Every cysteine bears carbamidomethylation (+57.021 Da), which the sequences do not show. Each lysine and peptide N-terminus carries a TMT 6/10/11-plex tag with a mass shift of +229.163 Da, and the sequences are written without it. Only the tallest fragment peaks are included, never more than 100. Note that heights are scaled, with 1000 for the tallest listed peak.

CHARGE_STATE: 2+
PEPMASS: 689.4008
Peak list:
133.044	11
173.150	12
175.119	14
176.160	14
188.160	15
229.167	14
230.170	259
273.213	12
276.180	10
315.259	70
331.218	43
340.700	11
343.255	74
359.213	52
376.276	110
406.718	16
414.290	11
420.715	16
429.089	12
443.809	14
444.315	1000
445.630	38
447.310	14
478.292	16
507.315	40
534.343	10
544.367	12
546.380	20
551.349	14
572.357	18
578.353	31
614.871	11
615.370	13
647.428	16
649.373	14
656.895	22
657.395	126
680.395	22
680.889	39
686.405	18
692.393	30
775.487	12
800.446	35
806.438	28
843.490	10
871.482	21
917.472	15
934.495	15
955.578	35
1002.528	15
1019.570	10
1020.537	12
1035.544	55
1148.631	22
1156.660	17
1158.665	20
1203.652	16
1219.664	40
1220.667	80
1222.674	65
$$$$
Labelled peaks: 376.276 [y1] | 507.315 [y2] | 578.353 [y3] | 692.393 [y4] | 806.438 [y5] | 934.495 [y6] | 1035.544 [y7] | 343.255 [b1] | 572.357 [b3] | 686.405 [b4] | 800.446 [b5] | 871.482 [b6] | 1002.528 [b7] | 917.472 [y6-17] | 315.259 [a1] | 544.367 [a3] | 843.490 [a6] | 680.395 [parent-18(2+)] | 680.889 [parent-17(2+)] | 230.170 [cleaved tag]
Best hit: ITQNNAMK
Assignment confidence: secure, 99%
Formula: C53[13C]8H106N14[15N]2O17S | Monoisotopic mass: 1376.7852 Da | Matched intensity: 32% | Species: Rattus norvegicus | Neutral mass: 1376.787 Da | Order not fixed by the main ion series: none

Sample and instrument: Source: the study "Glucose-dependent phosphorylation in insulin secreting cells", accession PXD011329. The biological source of the sample is Rattus norvegicus. Conditions of this sample: strain: INS-1E; material: cell lysate; medium: Krebs-Ringer bicarbonate HEPES buffer; multiplexed conditions: high glucose 16.7 mM and low glucose 2.5 mM at 5, 30 and 60 min. Digestion was done with trypsin. Tandem mass spectra were obtained on LTQ Orbitrap Elite.